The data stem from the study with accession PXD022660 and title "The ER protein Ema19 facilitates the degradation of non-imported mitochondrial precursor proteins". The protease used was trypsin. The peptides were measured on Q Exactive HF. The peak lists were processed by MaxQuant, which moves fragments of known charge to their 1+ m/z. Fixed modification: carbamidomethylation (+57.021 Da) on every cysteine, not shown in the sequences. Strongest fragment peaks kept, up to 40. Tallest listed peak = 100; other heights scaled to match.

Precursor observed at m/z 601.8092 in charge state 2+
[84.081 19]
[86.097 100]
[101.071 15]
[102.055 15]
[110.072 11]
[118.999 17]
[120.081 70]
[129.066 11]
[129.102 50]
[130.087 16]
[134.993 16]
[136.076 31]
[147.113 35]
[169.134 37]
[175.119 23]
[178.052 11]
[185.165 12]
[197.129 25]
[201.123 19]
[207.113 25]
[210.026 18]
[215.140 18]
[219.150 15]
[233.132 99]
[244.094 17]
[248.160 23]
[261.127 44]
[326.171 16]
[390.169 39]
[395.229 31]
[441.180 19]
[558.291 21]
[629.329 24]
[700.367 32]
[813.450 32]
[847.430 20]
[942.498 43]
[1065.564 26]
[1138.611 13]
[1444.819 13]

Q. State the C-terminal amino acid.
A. Lysine (K).

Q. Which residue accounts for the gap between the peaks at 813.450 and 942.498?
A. The gap amounts to 129.048; the matching residue is glutamate (E) at residue mass 129.043.

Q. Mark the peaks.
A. 147.113 y1 +K, 248.160 y2 +T, 395.229 y3 +F, 558.291 y4 +Y, 629.329 y5 +A, 700.367 y6 +A, 813.450 y7 +L, 942.498 y8 +E, 261.127 b2 +M[Oxidation]L, 390.169 b3 +E, 129.102 y1-H2O, 130.087 y1-NH3, 197.129 b2-CH4SO, 326.171 b3-CH4SO, 233.132 a2, 84.081 immonium K-NH3, 86.097 immonium L/I, 102.055 immonium E, 120.081 immonium F, 136.076 immonium Y

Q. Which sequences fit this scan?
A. M[Oxidation]LELAAYFTK
Estimated confidence: very strong, 99%

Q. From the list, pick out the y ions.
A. y1, y2, y3, y4, y5, y6, y7 and y8.

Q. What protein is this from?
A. Coatomer subunit alpha (COP1, P53622, Saccharomyces cerevisiae), residues 1065 to 1074.

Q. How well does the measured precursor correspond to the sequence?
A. The calculated value is m/z 601.8099, and the resulting error is -1.2 ppm.

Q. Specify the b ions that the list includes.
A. b2 and b3.